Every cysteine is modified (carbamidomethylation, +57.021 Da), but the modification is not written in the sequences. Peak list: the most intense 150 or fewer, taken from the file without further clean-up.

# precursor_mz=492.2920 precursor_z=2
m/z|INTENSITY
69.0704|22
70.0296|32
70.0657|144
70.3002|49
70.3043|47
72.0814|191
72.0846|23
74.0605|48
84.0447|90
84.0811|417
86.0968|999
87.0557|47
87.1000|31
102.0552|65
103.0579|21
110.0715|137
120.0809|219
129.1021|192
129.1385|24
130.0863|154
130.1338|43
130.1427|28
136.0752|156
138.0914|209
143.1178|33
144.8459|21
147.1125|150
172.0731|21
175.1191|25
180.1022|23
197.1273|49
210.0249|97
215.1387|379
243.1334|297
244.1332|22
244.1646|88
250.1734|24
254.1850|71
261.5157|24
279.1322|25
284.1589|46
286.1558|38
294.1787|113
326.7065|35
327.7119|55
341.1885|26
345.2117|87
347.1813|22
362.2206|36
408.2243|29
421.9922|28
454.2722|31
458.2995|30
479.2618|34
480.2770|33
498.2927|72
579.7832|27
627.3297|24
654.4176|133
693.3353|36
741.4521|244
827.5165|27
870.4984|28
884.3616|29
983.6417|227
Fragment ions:
- imm P, 70.07
- imm V, 72.08
- imm T, 74.06
- imm E-H2O, 84.04
- imm K-NH3, 84.08
- imm L/I, 86.10
- imm L/I isotope, 87.10
- imm E, 102.06
- y1-H2O, 129.10
- y1-NH3, 130.09
- y1, 147.11
- PV internal, 197.13
- a2, 215.14
- b2, 243.13
- y2, 244.16
- SPV internal, 284.16
- y6 2+, 327.71
- y3, 345.21
- y7-H2O 2+, 362.22
- y4, 458.30
- y6, 654.42
- y7, 741.45
- y8, 870.50
First choice: LESPVLTPK [very high]
Chemical formula: C45H78N10O14 | Calculated mass: 982.5699 Da | Precursor error: -0.5 ppm | Backbone bonds with an ion: 7 of 8 | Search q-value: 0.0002 | Protein: Hypothetical lipoprotein (Fjoh_4103, A5FCF2) | Position in protein: 177-185 | Organism: Flavobacterium johnsoniae | Order taken from the database: P4-V5

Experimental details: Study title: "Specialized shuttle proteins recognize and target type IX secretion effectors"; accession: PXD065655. Sample species: Flavobacterium johnsoniae. The sample: strain: CJ1827 (streptomycin-resistant derivative of ATCC 17061); material: cell lysate; medium: Casitone Yeast Extract (CYE); extract: anti-GFP co-immunoprecipitation after DSSO cross-linking. Proteins were digested with trypsin. Mass spectrometer used: Q Exactive Plus. Charge deconvolution was applied to those fragments whose charge was readable.